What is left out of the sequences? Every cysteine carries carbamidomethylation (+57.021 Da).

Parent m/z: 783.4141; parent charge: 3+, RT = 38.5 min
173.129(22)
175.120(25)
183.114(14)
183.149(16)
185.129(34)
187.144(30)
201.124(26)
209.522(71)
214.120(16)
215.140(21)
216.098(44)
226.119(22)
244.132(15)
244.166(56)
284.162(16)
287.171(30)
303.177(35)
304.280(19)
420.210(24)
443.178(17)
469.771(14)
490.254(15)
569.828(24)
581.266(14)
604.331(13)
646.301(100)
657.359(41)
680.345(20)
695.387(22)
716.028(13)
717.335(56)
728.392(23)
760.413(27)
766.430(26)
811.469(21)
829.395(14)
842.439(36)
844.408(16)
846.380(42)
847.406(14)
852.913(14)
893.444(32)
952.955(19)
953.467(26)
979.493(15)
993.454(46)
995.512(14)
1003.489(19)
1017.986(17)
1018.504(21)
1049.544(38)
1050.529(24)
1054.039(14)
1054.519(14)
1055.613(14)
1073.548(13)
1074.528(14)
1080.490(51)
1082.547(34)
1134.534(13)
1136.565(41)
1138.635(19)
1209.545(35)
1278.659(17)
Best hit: ALGTEEDLIKDIAHNAPSGATPK (strong, 90%)
Monoisotopic mass: 2347.2020 Da; Mass error: +7.9 ppm; Share of listed intensity explained: 24%; Cleavages seen: 10 of 22; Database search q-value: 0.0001; From protein: Phosphatidylethanolamine-binding protein (TGGT1_290300, S7W4D5); Organism: Toxoplasma gondii; Measured neutral mass: 2347.220 Da; Stretches of unproven order: A1-L2, T4-L8, I9-K10, D11-I12, P17-T21, P22-K23
Marked peaks: 244.166 -> y2 | 657.359 -> y7 | 728.392 -> y8 | 842.439 -> y9 | 979.493 -> y10 | 490.254 -> y10^2 | 1050.529 -> y11 | 1278.659 -> y13 | 760.413 -> y15^2 | 1054.039 -> y20^2 | 1082.547 -> y21^2 | 185.129 -> b2 | 829.395 -> b8 | 1073.548 -> y21-H2O^2 | 216.098 -> SGA internal

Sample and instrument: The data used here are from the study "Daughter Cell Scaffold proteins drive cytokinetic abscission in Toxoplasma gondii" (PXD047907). The biological material was derived from Toxoplasma gondii GT1. Experimental condition: material: tachyzoites. Protease for the digest: trypsin. Note that the instrument was Q Exactive.